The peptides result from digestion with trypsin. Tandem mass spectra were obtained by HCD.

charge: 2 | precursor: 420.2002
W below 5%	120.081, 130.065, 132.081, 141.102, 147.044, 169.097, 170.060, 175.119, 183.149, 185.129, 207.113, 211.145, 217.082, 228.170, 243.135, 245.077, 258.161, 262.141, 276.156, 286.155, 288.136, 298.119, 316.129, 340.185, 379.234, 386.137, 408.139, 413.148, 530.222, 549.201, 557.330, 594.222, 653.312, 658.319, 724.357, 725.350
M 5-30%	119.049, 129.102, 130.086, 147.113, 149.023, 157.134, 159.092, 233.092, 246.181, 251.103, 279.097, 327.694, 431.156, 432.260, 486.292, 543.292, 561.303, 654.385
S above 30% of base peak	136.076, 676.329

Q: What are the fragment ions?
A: 147.113: y1 | 246.181: y2 | 432.260: y3 | 561.303: y4 | 676.329: y5 | 279.097: b2 | 408.139: b3 | 594.222: b4 | 129.102: y1-H2O | 130.086: y1-NH3 | 228.170: y2-H2O | 543.292: y4-H2O | 658.319: y5-H2O | 251.103: a2 | 217.082: int. DE-CO | 245.077: int. DE | 258.161: int. WV-CO | 286.155: int. WV | 288.136: int. EW-CO | 298.119: int. EW-H2O | 316.129: int. EW | 413.148: int. DEW-H2O | 431.156: int. DEW | 530.222: int. DEWV | 136.076: immonium Y | 159.092: immonium W

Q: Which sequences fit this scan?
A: YDEWVK - confident